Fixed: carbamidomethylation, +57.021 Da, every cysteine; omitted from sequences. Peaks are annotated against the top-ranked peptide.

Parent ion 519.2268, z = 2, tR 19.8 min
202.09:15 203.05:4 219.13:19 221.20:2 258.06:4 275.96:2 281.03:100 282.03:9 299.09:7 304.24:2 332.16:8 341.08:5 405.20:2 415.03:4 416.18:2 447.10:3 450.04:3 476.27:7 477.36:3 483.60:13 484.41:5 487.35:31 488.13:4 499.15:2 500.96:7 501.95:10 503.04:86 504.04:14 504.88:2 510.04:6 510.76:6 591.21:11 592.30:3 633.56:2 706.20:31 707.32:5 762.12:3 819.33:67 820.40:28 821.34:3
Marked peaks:
y7	819.33
y6	706.20
y7+i	820.40
b2	219.13
y8^2	483.60
y5	591.21
b3	332.16
y4	476.27
y6+i	707.32
y2-18	258.06
b4	447.10
y5+i	592.30
y4+i	477.36
y3	405.20
a3	304.24
ID: AM[+15.9949]IDDAEEK
Estimated probability: 99%
Alternative assignments: n/a
Calculated monoisotopic mass: 1036.4383 Da; Precursor error: +0.7 ppm; Explained intensity: 38%; Cleavages seen: 6 of 8; Measured neutral mass: 1036.439 Da

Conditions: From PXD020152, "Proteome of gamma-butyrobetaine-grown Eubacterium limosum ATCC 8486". The origin of the sample is Eubacterium limosum. The sample: strain: ATCC 8486; genome: CP019962.1; material: cells; treatment: gamma-butyrobetaine as growth substrate; dose: 50 mM; medium: defined anaerobic low salt medium. Proteins were digested with trypsin. Spectra were acquired on Orbitrap Fusion. Fragments were measured at unit resolution, so match them within 0.5 m/z.